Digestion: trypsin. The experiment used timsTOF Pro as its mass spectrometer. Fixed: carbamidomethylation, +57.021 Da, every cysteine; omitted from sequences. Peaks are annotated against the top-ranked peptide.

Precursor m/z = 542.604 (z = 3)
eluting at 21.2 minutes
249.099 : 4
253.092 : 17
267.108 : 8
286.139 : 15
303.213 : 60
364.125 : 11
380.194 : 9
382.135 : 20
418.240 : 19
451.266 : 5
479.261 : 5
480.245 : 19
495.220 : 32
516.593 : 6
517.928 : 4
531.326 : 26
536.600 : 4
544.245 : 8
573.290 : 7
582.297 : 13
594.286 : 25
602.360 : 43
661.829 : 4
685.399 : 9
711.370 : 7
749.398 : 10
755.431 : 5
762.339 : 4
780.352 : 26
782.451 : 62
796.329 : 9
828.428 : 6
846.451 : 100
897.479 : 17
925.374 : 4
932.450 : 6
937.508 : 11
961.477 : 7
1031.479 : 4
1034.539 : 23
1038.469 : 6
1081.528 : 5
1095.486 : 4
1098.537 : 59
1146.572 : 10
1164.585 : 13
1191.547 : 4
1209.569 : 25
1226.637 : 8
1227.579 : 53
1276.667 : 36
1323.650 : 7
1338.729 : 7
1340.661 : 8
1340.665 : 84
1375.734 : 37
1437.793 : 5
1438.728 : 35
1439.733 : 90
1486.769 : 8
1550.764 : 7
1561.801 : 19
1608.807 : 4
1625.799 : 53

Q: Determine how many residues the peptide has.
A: Its length is 14 residues.

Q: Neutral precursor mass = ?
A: From (m/z − 1.00728) × 3 we get 1624.790 Da.

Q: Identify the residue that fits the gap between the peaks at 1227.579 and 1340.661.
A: Observed difference: 113.082. Matching residue: leucine or isoleucine (L/I). Residue mass: 113.084.

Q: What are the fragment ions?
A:
| m/z | ion |
|---|---|
| 303.213 | y2 |
| 418.240 | y3 |
| 531.326 | y4 |
| 602.360 | y5 |
| 749.398 | y6 |
| 846.451 | y7 |
| 961.477 | y8 |
| 1098.537 | y9 |
| 1227.579 | y10 |
| 1340.661 | y11 |
| 1439.733 | y12 |
| 286.139 | b3 |
| 780.352 | b7 |
| 1095.486 | b10 |
| 685.399 | y6-CH4SO |
| 782.451 | y7-CH4SO |
| 897.479 | y8-CH4SO |
| 1034.539 | y9-CH4SO |
| 1209.569 | y10-H2O |
| 1276.667 | y11-CH4SO |
| 661.829 | y11-H2O++ |
| 1375.734 | y12-CH4SO |
| 711.370 | y12-H2O++ |
| 1550.764 | y13-H2O |
| 762.339 | b7-H2O |
| 1031.479 | b10-CH4SO |
| 536.600 | precursor-H2O+++ |
| 1625.799 | precursor |
| 249.099 | internal-EH-H2O |
| 253.092 | internal-HD |
| 267.108 | internal-EH |
| 364.125 | internal-EHD-H2O |
| 380.194 | internal-LEH |
| 382.135 | internal-EHD |
| 479.261 | internal-VLEH |
| 495.220 | internal-LEHD |
| 544.245 | internal-PM[Oxidation]ALD |

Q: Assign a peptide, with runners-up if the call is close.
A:
* GEVLEHDPM[Oxidation]ALDKR (0.99)

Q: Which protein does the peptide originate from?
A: Small ribosomal subunit protein uS3 (rpsC, B8H4E0), residues 205 to 218.